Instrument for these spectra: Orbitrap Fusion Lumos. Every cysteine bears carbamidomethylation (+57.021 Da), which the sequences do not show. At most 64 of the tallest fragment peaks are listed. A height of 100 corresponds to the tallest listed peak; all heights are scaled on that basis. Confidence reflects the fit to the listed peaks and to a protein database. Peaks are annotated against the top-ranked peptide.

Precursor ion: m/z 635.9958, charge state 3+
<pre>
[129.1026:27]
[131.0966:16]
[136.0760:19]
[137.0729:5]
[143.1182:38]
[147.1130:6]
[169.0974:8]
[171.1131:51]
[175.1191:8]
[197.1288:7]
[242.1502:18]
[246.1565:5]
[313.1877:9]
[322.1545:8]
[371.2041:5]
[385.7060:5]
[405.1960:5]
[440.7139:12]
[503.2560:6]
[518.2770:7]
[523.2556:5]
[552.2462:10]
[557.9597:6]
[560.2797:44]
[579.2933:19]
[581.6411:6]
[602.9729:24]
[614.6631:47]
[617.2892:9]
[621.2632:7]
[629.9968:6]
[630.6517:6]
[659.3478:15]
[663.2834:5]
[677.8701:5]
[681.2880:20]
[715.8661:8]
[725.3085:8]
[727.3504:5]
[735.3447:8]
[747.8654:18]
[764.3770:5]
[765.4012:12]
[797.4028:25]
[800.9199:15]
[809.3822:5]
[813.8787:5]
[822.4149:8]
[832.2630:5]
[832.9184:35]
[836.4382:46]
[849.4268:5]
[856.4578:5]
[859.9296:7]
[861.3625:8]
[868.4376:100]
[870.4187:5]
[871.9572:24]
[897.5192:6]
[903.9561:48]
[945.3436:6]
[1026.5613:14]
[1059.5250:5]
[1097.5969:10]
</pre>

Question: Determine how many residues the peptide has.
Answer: It contains 17 residues.

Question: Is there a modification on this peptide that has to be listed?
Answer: Yes. Present: oxidation on M16.

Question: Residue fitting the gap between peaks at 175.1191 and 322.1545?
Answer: Observed difference: 147.0354. Matching residue: methionine (M) with oxidation. Residue mass: 147.0354.

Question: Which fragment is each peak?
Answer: {"a2": 143.1182, "b2": 171.1131, "y1": 175.1191, "b3": 242.1502, "b4": 313.1877, "y2": 322.1545, "y6^2+": 405.1960, "y7^2+": 440.7139, "y4": 552.2462, "y15^3+": 579.2933, "y16^3+": 602.9729, "prec-CH4SO^3+": 614.6631, "y10-H2O^2+": 617.2892, "prec-H2O^3+": 629.9968, "y5-H2O": 663.2834, "b13^2+": 677.8701, "y5": 681.2880, "y12-CH4SO^2+": 715.8661, "y12^2+": 747.8654, "y13-CH4SO^2+": 765.4012, "y13^2+": 797.4028, "y14-CH4SO^2+": 800.9199, "y6": 809.3822, "y14^2+": 832.9184, "y15-CH4SO^2+": 836.4382, "y15-NH3^2+": 859.9296, "y15^2+": 868.4376, "y16-CH4SO^2+": 871.9572, "b9": 897.5192, "y16^2+": 903.9561, "b10": 1026.5613, "b11": 1097.5969}

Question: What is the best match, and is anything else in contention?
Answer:
#1 VAAAVSRIEEAKETEM(+15.99)R (0.99)